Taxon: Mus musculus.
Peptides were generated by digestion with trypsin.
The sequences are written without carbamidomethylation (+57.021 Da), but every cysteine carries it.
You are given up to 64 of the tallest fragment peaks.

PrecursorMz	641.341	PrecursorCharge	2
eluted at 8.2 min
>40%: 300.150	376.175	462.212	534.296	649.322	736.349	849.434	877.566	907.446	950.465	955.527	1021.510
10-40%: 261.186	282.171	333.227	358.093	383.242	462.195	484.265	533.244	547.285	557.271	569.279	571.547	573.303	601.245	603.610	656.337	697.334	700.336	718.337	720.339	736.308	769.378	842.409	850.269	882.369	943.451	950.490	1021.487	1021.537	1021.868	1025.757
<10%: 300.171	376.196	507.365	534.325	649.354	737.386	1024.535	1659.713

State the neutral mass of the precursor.
With 1.00728 as the proton mass, (m/z − 1.00728) × 2 = 1280.667 Da.

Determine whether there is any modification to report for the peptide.
No reportable modification.

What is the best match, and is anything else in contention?
FLATISDSATQK
How sure: 0.99

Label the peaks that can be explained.
736.349 → y7
849.434 → y8
1021.510 → y10
534.296 → y5
649.322 → y6
718.337 → y7-18
950.490 → y9

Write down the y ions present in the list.
y5, y6, y7, y8, y9 and y10.

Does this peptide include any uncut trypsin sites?
The peptide contains none.